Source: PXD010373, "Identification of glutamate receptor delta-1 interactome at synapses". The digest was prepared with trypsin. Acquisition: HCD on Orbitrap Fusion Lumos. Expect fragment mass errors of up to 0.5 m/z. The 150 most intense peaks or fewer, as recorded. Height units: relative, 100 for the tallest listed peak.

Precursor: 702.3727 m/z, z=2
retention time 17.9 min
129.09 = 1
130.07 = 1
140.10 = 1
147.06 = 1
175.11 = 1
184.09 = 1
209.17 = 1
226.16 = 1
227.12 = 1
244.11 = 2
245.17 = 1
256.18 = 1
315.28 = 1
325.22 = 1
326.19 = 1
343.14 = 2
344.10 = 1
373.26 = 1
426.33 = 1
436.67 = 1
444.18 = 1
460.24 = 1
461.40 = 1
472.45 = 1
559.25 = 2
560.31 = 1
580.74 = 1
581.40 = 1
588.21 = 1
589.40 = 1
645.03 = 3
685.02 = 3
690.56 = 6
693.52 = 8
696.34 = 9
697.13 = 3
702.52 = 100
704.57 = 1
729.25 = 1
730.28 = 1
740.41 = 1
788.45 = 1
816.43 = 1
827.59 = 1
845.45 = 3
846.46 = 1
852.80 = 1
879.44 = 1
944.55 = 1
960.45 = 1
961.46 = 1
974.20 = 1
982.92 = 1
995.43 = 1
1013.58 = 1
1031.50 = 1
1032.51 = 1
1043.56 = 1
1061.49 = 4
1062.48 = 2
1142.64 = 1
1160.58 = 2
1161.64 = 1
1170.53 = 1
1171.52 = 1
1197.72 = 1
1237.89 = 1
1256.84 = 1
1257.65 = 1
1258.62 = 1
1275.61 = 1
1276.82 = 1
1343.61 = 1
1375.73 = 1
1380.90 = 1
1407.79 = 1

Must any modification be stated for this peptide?
The answer is no.

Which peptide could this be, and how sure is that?
DKVTDGISKSPEK
Est. probability: 99%

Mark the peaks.
- 147.06: y1 +K
- 373.26: y3 +PE
- 460.24: y4 +S
- 788.45: y7 +ISK
- 845.45: y8 +G
- 960.45: y9 +D
- 1061.49: y10 +T
- 1160.58: y11 +V
- 580.74: y11++
- 645.03: y12++ +K
- 244.11: b2 +DK
- 343.14: b3 +V
- 444.18: b4 +T
- 559.25: b5 +D
- 729.25: b7 +GI
- 816.43: b8 +S
- 944.55: b9 +K
- 1031.50: b10 +S
- 1257.65: b12 +PE
- 129.09: y1-H2O
- 1043.56: y10-H2O
- 226.16: b2-H2O
- 325.22: b3-H2O
- 315.28: a3
- 693.52: prec-H2O++
- 461.40: y4 13C
- 560.31: b5 13C
- 730.28: b7 13C
- 846.46: y8 13C
- 961.46: y9 13C
- 1062.48: y10 13C
- 1161.64: y11 13C
- 1258.62: b12 13C